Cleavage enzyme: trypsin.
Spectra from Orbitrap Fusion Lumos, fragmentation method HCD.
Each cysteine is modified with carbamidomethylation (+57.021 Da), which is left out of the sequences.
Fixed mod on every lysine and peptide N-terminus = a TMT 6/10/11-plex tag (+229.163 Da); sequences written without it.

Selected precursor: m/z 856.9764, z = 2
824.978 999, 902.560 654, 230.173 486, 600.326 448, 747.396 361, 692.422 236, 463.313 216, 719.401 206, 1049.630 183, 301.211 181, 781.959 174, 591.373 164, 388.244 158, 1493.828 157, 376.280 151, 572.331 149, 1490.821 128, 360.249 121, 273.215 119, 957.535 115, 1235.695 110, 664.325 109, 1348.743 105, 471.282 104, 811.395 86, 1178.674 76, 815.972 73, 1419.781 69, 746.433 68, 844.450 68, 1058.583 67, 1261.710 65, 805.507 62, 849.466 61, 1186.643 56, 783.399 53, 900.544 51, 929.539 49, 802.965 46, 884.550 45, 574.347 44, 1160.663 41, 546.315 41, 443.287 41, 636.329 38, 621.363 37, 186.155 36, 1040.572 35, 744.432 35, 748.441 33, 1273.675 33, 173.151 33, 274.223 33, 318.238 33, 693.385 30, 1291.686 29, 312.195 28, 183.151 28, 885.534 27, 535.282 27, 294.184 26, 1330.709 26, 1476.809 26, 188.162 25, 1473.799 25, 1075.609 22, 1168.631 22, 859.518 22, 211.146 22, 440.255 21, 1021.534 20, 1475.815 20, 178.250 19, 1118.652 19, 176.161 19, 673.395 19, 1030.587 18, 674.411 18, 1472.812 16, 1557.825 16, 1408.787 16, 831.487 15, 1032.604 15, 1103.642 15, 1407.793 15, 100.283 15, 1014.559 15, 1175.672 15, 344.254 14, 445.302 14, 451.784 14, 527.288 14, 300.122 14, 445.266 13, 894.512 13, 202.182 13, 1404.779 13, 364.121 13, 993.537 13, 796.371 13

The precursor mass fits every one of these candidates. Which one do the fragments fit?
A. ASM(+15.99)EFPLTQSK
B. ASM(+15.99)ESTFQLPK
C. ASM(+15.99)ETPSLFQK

Best fit: A

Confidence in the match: 0.99
Matched peaks: 230.17 (tag ion) | 273.22 (a_1) | 294.18 (PLT-H2O internal) | 301.21 (b_1) | 312.20 (PLT internal) | 360.25 (a_2) | 364.12 (SM(+15.99)E internal) | 376.28 (y_1) | 388.24 (b_2) | 440.26 (PLTQ internal) | 445.30 (y_2-H2O) | 451.78 (y_6++) | 463.31 (y_2) | 471.28 (b_3-CH4SO) | 527.29 (PLTQS internal) | 535.28 (b_3) | 574.35 (y_3-NH3) | 591.37 (y_3) | 600.33 (b_4-CH4SO) | 636.33 (a_4) | 664.33 (b_4) | 674.41 (y_4-H2O) | 692.42 (y_4) | 747.40 (b_5-CH4SO) | 783.40 (a_5) | 805.51 (y_5) | 811.40 (b_5) | 824.98 (precursor-CH4SO++) | 844.45 (b_6-CH4SO) | 884.55 (y_6-H2O) | 885.53 (y_6-NH3) | 902.56 (y_6) | 957.54 (b_7-CH4SO) | 993.54 (a_7) | 1021.53 (b_7) | 1032.60 (y_7-NH3) | 1049.63 (y_7) | 1058.58 (b_8-CH4SO) | 1160.66 (y_8-H2O) | 1178.67 (y_8) | 1186.64 (b_9-CH4SO) | 1261.71 (y_9-CH4SO) | 1273.68 (b_10-CH4SO) | 1348.74 (y_10-CH4SO)